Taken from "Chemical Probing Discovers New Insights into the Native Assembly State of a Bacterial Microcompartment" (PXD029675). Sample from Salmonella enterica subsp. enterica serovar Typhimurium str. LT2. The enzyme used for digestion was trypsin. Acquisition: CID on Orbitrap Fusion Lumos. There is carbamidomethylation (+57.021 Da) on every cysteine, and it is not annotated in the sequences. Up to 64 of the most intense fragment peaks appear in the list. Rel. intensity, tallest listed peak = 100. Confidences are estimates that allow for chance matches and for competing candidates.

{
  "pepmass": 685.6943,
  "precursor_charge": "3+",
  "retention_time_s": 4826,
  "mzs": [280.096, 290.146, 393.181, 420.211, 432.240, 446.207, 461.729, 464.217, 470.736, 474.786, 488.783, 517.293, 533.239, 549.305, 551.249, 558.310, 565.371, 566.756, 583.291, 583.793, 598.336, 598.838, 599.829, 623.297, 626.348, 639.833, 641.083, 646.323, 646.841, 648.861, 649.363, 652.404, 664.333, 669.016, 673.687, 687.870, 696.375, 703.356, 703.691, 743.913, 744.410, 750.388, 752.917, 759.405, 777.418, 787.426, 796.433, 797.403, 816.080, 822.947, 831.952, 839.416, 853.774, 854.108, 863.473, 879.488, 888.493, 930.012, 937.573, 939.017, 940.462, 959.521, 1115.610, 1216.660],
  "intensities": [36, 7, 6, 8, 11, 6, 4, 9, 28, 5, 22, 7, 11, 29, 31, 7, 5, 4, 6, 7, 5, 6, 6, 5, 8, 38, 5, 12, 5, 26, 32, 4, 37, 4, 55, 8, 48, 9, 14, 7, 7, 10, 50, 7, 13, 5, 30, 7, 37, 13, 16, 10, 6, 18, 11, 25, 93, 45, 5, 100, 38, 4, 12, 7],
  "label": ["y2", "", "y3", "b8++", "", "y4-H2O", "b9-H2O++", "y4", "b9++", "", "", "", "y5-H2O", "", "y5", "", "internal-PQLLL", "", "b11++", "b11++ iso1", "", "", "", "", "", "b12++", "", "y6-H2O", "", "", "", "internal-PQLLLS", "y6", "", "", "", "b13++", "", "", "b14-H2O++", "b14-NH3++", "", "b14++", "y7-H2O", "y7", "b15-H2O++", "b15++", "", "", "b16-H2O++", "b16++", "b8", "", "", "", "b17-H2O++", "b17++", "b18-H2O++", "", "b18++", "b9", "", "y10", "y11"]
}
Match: AVNFHQAATPQLLLSALTC
Assignment confidence: almost certain, 99%
Other contenders: n/a
Molecular formula: C91H147N25O27S; Calculated mass: 2054.0619 Da; Precursor mass error: -0.4 ppm; Intensity explained: 67%; Neutral mass: 2054.061 Da